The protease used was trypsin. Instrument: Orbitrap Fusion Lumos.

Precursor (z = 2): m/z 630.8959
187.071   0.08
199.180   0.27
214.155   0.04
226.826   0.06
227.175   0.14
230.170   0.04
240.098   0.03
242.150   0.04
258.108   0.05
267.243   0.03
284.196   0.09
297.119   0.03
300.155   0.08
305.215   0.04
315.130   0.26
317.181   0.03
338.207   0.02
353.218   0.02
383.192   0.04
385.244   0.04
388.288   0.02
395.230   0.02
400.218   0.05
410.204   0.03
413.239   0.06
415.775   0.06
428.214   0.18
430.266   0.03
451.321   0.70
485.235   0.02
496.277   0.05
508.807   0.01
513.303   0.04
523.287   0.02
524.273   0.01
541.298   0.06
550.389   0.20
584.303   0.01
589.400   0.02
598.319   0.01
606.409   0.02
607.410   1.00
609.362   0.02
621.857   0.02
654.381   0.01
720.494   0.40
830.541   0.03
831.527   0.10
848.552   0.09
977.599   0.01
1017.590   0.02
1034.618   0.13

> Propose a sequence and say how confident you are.
  IIGEQLGVK(+304.21) (very strong, 99%)

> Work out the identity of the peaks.
m/z 187.071: GE internal
m/z 199.180: a2
m/z 214.155: QL-CO internal
m/z 227.175: b2
m/z 240.098: EQ-H2O internal
m/z 242.150: QL internal
m/z 258.108: EQ internal
m/z 284.196: b3
m/z 297.119: GEQ-H2O internal
m/z 300.155: IGE internal
m/z 305.215: whole tag
m/z 315.130: GEQ internal
m/z 385.244: a4
m/z 395.230: b4-H2O
m/z 413.239: b4
m/z 428.214: IGEQ internal
m/z 451.321: y1
m/z 508.807: y7-H2O²⁺
m/z 513.303: a5
m/z 523.287: b5-H2O
m/z 524.273: b5-NH3
m/z 541.298: b5
m/z 550.389: y2
m/z 589.400: y3-H2O
m/z 607.410: y3
m/z 654.381: b6
m/z 720.494: y4
m/z 831.527: y5-NH3
m/z 848.552: y5
m/z 977.599: y6
m/z 1017.590: y7-NH3
m/z 1034.618: y7

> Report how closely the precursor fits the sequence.
m/z calculated: 630.8960. Resulting error: -0.1 ppm.

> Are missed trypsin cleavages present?
It has none.